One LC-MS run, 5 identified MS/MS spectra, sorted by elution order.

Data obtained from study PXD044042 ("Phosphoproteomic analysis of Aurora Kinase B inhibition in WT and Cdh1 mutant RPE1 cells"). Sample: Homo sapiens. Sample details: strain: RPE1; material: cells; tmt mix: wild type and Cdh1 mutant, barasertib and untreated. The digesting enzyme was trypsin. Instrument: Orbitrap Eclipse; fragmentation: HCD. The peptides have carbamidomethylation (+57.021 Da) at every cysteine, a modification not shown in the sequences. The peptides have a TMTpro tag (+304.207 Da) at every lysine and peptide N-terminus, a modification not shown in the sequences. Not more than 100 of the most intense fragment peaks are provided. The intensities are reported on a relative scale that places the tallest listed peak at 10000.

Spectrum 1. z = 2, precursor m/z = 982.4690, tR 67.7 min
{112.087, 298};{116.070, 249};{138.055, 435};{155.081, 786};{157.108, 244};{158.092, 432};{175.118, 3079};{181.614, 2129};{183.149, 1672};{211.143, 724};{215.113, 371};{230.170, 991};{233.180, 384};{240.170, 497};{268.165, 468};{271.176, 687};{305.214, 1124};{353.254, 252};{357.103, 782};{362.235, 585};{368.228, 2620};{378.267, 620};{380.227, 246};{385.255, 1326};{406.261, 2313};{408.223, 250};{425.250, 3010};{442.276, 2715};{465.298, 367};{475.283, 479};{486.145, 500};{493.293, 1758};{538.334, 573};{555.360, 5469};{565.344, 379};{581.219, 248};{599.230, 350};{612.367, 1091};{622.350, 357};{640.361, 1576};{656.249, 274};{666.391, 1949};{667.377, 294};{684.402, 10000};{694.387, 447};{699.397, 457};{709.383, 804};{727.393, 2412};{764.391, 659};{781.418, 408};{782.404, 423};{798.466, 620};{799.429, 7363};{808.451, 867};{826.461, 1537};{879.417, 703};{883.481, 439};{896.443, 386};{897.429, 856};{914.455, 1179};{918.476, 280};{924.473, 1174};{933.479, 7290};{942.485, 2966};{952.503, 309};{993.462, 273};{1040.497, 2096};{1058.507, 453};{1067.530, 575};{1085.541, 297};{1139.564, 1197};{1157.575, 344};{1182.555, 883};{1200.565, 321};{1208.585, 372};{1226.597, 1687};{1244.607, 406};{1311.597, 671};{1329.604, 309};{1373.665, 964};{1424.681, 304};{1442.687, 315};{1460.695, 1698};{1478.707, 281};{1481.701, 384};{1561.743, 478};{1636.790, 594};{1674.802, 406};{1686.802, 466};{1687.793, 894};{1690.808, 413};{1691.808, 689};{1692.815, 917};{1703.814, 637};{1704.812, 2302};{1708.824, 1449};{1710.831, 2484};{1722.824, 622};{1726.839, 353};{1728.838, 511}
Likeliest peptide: TSFSVGS(+79.97)DDELGPIR [0.99]
PTMs: phosphorylation on S7
Chemical formula: C75[13C]7H132N19[15N]2O32P
From protein: Rho GTPase-activating protein 35 (ARHGAP35, Q9NRY4)
Location: 1173-1187
Observed mass: 1962.923 Da
Marked peaks:
mz,ion
112.087,imm R-NH3
155.081,GP internal
157.108,y1-H2O
158.092,y1-NH3
175.118,y1
183.149,PI-CO internal
211.143,PI internal
268.165,LGP internal
271.176,y2-NH3
305.214,whole tag
368.228,y3-NH3
378.267,a1
385.255,y3
406.261,b1
425.250,y4-NH3
442.276,y4
465.298,a2
475.283,b2-H2O
493.293,b2
538.334,y5-NH3
555.360,y5
612.367,a3
622.350,b3-H2O
640.361,b3
666.391,y6-H2O
667.377,y6-NH3
684.402,y6
699.397,a4
709.383,b4-H2O
727.393,b4
781.418,y7-H2O
782.404,y7-NH3
798.466,a5
799.429,y7
808.451,b5-H2O
826.461,b5
883.481,b6
896.443,y8-H2O
897.429,y8-NH3
914.455,y8
933.479,precursor-H3PO4^2+
952.503,b7-H3PO4
1040.497,y10-H3PO4
1067.530,b8-H3PO4
1139.564,y11-H3PO4
1182.555,b9-H3PO4
1226.597,y12-H3PO4
1311.597,b10-H3PO4
1373.665,y13-H3PO4
1424.681,b11-H3PO4
1460.695,y14-H3PO4
1481.701,b12-H3PO4

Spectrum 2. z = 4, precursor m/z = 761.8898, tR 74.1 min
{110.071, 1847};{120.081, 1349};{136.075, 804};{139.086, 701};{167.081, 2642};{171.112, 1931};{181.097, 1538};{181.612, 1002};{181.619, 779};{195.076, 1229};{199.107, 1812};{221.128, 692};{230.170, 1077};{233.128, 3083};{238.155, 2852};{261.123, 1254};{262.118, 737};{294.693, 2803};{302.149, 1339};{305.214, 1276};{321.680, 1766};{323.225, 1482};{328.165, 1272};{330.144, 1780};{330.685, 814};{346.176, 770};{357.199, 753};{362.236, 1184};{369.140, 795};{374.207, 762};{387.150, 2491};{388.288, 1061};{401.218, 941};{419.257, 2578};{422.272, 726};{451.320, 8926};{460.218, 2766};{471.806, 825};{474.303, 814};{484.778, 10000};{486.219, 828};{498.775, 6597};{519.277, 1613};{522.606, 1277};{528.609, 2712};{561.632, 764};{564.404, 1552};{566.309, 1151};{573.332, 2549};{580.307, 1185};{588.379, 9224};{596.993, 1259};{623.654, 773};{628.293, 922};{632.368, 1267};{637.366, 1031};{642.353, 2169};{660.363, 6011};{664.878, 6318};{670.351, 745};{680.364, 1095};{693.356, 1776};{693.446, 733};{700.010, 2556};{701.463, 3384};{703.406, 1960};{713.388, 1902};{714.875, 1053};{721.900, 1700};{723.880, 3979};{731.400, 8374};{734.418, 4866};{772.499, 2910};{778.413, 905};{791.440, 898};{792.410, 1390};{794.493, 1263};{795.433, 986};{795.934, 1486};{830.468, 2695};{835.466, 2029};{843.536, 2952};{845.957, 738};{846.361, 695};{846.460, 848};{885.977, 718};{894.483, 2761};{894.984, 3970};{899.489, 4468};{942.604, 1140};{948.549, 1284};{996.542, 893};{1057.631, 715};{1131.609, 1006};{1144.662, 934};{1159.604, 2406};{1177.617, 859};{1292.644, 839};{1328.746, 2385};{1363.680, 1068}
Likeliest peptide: GGPGSAVS(+79.97)PYPTFNPSSDVAALHK [0.99]
PTMs: phosphorylation on S8
Chemical formula: C121[13C]14H209N30[15N]4O43P
From protein: Annexin A1 (ANXA1, P04083)
Location: 30-53
Observed mass: 3043.530 Da
Marked peaks:
mz,ion
110.071,imm H
120.081,imm F
136.075,imm Y
171.112,AV internal
181.097,PT-H2O internal
199.107,PT internal
233.128,PY-CO internal
261.123,PY internal
262.118,FN internal
294.693,y2^2+
305.214,whole tag
328.165,PTF-H2O internal
346.176,PTF internal
362.236,b1
387.150,PSSD internal
419.257,b2
422.272,y5^2+
451.320,y1
460.218,PTFN internal
471.806,y6^2+
486.219,PSSDV internal
573.332,b4
588.379,y2
632.368,a5
642.353,b5-H2O
660.363,b5
664.878,y10^2+
701.463,y3
703.406,a6
713.388,b6-H2O
721.900,y11^2+
731.400,b6
772.499,y4
795.433,y12^2+
795.934,y12^2+ isotope
830.468,b7
843.536,y5
845.957,y13^2+
846.460,y13^2+ isotope
885.977,y14-NH3^2+
894.483,y14^2+
894.984,y14^2+ isotope
899.489,b8-H3PO4
942.604,y6
996.542,b9-H3PO4
1057.631,y7
1144.662,y8
1159.604,b10-H3PO4
1328.746,y10

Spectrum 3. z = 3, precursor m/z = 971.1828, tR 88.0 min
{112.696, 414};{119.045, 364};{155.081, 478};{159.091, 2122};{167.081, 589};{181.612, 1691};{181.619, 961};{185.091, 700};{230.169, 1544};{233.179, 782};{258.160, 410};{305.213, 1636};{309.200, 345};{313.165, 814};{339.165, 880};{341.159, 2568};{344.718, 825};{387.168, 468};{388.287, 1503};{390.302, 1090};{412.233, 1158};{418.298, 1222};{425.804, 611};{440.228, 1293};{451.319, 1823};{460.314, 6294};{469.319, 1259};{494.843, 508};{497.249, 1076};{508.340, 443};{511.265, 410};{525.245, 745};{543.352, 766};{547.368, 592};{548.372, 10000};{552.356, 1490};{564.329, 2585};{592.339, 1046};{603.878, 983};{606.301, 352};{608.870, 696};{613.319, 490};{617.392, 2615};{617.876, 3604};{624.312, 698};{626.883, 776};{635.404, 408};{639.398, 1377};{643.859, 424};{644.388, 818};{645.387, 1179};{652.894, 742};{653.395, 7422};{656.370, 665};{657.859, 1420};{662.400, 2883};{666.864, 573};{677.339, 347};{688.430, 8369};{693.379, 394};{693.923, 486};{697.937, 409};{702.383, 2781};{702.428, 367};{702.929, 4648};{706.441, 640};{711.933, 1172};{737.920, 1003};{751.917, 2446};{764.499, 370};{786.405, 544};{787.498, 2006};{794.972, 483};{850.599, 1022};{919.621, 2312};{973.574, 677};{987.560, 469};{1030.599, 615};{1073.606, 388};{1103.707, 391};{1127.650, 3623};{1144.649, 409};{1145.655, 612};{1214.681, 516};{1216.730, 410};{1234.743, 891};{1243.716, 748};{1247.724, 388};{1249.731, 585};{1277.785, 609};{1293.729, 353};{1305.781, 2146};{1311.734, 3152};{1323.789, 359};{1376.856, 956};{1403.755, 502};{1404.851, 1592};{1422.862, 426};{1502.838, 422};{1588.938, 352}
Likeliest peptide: LKS(+79.97)PSMAVPSPGWVAS(+79.97)PK [0.90] or LKSPS(+79.97)MAVPSPGWVAS(+79.97)PK [0.10]
PTMs: phosphorylation on S3 and phosphorylation on S16
Chemical formula: C108[13C]21H212N24[15N]6O38P2S
From protein: B-cell CLL/lymphoma 9-like protein (BCL9L, Q86UU0)
Location: 995-1012
Observed mass: 2910.527 Da
Marked peaks (first sequence):
mz,ion
155.081,PG internal
159.091,imm W
167.081,PS-H2O internal
185.091,PS internal
305.213,whole tag
309.200,y3-H3PO4^2+
339.165,PSPG internal
341.159,PGW internal
344.718,y4-H3PO4^2+
387.168,PSMA internal
390.302,a1
418.298,b1
425.804,b2^2+
440.228,PGWV internal
451.319,y1
460.314,b3-H3PO4^2+
511.265,PGWVA internal
525.245,PSPGW internal
548.372,y2
552.356,b5-H3PO4^2+
564.329,y8-H3PO4^2+
592.339,b5-H2O^2+
613.319,y8^2+
617.392,y3-H3PO4
617.876,b6-H3PO4^2+
624.312,PSPGWV internal
653.395,b7-H3PO4^2+
656.370,y10-H3PO4^2+
657.859,b6-H2O^2+
666.864,b6^2+
688.430,y4-H3PO4
693.379,b7-H2O^2+
702.383,b7^2+
702.929,b8-H3PO4^2+
751.917,b8^2+
786.405,y4
787.498,y5-H3PO4
794.972,b10-H3PO4^2+
850.599,b2
919.621,b3-H3PO4
973.574,y6-H3PO4
1030.599,y7-H3PO4
1103.707,b5-H3PO4
1127.650,y8-H3PO4
1214.681,y9-H3PO4
1234.743,b6-H3PO4
1305.781,b7-H3PO4
1311.734,y10-H3PO4
1403.755,b7
1404.851,b8-H3PO4
1502.838,b8
1588.938,b10-H3PO4

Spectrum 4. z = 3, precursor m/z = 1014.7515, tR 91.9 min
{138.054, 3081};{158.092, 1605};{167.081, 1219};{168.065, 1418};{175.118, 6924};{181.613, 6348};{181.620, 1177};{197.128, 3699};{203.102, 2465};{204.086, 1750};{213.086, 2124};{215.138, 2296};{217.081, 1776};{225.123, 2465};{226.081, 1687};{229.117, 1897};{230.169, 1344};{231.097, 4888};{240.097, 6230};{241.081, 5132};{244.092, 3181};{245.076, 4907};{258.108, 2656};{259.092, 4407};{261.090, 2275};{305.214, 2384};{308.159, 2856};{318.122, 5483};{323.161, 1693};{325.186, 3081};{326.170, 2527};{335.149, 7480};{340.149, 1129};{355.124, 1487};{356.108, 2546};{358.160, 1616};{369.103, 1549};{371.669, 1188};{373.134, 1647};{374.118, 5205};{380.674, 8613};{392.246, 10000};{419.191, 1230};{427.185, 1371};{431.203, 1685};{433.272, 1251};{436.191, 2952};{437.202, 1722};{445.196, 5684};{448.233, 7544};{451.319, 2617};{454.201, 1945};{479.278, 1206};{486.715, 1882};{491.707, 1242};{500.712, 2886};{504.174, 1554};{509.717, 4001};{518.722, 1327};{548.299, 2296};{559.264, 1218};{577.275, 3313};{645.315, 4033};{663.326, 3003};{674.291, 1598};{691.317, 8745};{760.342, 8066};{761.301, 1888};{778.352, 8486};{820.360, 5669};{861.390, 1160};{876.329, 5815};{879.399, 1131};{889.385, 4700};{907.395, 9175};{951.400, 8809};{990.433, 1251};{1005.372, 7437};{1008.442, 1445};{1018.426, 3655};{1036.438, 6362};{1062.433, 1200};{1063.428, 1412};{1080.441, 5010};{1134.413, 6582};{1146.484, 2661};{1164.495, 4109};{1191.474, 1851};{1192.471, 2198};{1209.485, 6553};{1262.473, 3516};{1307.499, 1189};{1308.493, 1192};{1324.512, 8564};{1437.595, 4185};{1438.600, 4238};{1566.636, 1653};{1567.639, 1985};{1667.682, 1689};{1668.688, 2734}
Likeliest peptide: SSS(+79.97)DDEEQLTELDEEMENEICR [0.90] or SS(+79.97)SDDEEQLTELDEEMENEICR [0.10]
PTMs: phosphorylation on S3
Chemical formula: C111[13C]7H190N29[15N]2O56PS2
From protein: Protein SAAL1 (SAAL1, Q96ER3)
Location: 54-75
Observed mass: 3041.233 Da
Marked peaks (first sequence):
mz,ion
158.092,y1-NH3
175.118,y1
197.128,LT-H2O internal
203.102,TE-CO internal
213.086,TE-H2O internal
215.138,LT internal
217.081,DE-CO internal
226.081,EN-H2O internal
229.117,LD internal
231.097,TE internal
240.097,EQ-H2O internal
241.081,EE-H2O internal
244.092,EN internal
245.076,DE internal
258.108,EQ internal
259.092,EE internal
261.090,EM internal
305.214,whole tag
318.122,y2-NH3
335.149,y2
340.149,ELD-H2O internal
355.124,ENE-H2O internal
356.108,DEE-H2O internal
358.160,ELD internal
373.134,ENE internal
374.118,DEE internal
392.246,b1
431.203,y3-NH3
448.233,y3
479.278,b2
504.174,EMEN internal
548.299,b3-H3PO4
559.264,y4-H2O
577.275,y4
663.326,b4-H3PO4
674.291,y5-NH3
691.317,y5
761.301,b4
778.352,b5-H3PO4
820.360,y6
876.329,b5
907.395,b6-H3PO4
951.400,y7
1005.372,b6
1036.438,b7-H3PO4
1062.433,y8-H2O
1063.428,y8-H2O isotope
1080.441,y8
1134.413,b7
1164.495,b8-H3PO4
1191.474,y9-H2O
1192.471,y9-H2O isotope
1209.485,y9
1262.473,b8
1324.512,y10
1437.595,y11
1438.600,y11 isotope
1566.636,y12
1567.639,y12 isotope
1667.682,y13
1668.688,y13 isotope

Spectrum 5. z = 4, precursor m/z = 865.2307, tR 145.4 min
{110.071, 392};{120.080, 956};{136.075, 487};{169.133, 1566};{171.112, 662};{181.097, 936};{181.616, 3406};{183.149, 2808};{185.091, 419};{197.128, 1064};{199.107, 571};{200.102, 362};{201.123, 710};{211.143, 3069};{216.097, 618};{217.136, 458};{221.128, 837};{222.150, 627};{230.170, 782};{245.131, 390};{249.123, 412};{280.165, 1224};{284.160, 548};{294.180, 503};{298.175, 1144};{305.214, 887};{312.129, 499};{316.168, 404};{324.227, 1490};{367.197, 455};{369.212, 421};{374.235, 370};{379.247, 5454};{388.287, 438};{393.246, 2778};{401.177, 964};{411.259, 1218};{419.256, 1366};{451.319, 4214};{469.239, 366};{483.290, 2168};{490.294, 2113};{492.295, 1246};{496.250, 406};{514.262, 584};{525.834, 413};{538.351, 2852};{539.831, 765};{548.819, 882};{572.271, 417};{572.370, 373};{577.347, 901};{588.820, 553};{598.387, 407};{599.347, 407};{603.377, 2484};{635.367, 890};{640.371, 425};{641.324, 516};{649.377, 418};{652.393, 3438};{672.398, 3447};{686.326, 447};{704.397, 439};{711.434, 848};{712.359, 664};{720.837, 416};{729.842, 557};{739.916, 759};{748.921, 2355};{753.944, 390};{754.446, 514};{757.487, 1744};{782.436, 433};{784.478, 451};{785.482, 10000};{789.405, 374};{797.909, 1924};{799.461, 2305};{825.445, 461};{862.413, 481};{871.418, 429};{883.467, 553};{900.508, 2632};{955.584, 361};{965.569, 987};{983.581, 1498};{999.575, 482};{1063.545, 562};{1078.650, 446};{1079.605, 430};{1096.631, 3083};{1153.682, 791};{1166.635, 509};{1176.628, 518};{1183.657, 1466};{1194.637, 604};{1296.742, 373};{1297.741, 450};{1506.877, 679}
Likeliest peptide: NAIS(+79.97)LPTIGGSQALMLPLLSPVTFNSK [0.99]
PTMs: phosphorylation on S4
Chemical formula: C141[13C]14H260N33[15N]4O46PS
From protein: Cdc42 effector protein 3 (CDC42EP3, Q9UKI2)
Location: 105-131
Observed mass: 3456.894 Da
Marked peaks:
mz,ion
120.080,imm F
169.133,PV-CO internal
171.112,IG internal
181.097,PT-H2O internal
183.149,LP-CO internal
185.091,SP internal
197.128,PV internal
199.107,PT internal
200.102,QA internal
201.123,LS internal
211.143,LP internal
216.097,SQ internal
217.136,LM-CO internal
221.128,TF-CO internal
245.131,LM internal
249.123,TF internal
280.165,LSP-H2O internal
284.160,SPV internal
298.175,LSP internal
305.214,whole tag
316.168,ALM internal
324.227,LPL internal
369.212,PTIG internal
411.259,PLLS internal
419.256,b1
451.319,y1
490.294,b2
538.351,y2
548.819,y7^2+
603.377,b3
635.367,y3-NH3
652.393,y3
672.398,b4-H3PO4
753.944,y11^2+
754.446,y11^2+ isotope
782.436,y4-NH3
785.482,b5-H3PO4
799.461,y4
900.508,y5
983.581,b7-H3PO4
999.575,y6
1063.545,b7-H2O
1079.605,y7-NH3
1096.631,y7
1153.682,b9-H3PO4
1166.635,y8-NH3
1176.628,b8-H2O
1183.657,y8
1194.637,b8
1296.742,y9
1297.741,b11-H3PO4
1506.877,y11